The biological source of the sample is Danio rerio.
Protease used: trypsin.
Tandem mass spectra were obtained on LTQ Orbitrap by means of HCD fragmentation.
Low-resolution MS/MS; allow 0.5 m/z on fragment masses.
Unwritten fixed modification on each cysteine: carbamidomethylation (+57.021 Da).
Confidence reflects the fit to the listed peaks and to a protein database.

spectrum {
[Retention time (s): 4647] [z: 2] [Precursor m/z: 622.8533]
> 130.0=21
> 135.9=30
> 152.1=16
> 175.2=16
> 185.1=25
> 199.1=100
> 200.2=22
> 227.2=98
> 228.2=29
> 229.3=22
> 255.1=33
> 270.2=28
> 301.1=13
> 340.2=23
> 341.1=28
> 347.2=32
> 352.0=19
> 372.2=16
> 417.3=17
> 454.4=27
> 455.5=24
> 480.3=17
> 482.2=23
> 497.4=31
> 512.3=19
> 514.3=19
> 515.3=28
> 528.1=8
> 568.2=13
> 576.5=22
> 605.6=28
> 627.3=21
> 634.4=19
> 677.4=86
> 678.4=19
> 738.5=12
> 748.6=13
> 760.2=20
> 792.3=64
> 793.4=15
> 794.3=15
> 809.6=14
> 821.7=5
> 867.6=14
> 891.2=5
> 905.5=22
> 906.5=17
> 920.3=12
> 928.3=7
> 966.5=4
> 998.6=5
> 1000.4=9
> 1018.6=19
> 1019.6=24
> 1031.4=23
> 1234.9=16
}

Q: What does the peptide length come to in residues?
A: 10 residues in total.

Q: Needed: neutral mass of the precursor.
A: Applying (m/z − 1.00728) × 2 yields 1243.692 Da.

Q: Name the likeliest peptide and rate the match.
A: {"LLLIDYPQNR": "secure"}

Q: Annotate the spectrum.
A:
| m/z | ion |
|---|---|
| 199.1 | a2 |
| 227.2 | b2 |
| 677.4 | y5 |
| 792.3 | y6 |
| 340.2 | b3 |
| 905.5 | y7 |
| 1018.6 | y8 |
| 678.4 | y5 isotope |
| 514.3 | y4 |
| 417.3 | y3 |
| 175.2 | y1 |
| 793.4 | y6 isotope |